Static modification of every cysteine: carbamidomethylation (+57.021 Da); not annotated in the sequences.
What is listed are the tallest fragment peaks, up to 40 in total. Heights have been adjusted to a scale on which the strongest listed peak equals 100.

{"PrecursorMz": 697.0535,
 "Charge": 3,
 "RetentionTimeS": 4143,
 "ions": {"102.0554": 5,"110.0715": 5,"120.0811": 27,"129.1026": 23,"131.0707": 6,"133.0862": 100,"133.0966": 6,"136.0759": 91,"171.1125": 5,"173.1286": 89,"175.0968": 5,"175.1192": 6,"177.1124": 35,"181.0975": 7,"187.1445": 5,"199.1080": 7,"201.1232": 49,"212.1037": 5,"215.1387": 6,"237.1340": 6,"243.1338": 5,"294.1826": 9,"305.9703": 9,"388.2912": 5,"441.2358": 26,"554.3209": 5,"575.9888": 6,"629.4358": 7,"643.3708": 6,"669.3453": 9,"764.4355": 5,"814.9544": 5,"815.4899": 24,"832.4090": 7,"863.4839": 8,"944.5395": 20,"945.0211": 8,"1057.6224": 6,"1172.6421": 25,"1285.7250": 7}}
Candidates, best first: {"SIYPTLEIDIEGELQKLK": "99%"}
Chemical formula: C95H157N21O31
Precursor mass error: +1.5 ppm
Matched intensity: 67%
Bonds covered: 11 of 17
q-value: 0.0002
Organism: Homo sapiens
Order not fixed by the main ion series: S1-I2, L6-E7, G12-E13, L14-Q15, K16-K18
Matched peaks: immonium Y 136.08 | a2 173.13 | b2 201.12 | internal-PTLE 441.24 | y10 1172.64 | y7 815.49 | y1-H2O 129.10 | y8 944.54 | internal-PTLEID 669.35 | y16^2 945.02 | y15^2 863.48 | internal-PT 199.11 | y11 1285.73 | y5 629.44 | internal-PT-H2O 181.10 | y15^3 575.99 | y9 1057.62 | y11^2 643.37 | internal-TL 215.14 | y3 388.29 | internal-LE 243.13 | internal-PT-CO 171.11 | internal-PTLEI 554.32 | immonium E 102.06 | y14^2 814.95 | y13^2 764.44 | internal-TL-CO 187.14

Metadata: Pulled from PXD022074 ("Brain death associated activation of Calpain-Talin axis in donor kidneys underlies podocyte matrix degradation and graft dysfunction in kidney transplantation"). The sample comes from Homo sapiens. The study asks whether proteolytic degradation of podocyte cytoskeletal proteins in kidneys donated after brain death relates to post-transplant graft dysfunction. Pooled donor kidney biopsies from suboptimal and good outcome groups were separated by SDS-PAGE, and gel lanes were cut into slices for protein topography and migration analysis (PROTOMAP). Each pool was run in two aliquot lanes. The sample: run type: fraction series; material: kidney cortex biopsy, pooled; fraction: gel slice 14. Protease: trypsin. Recorded on Q Exactive HF.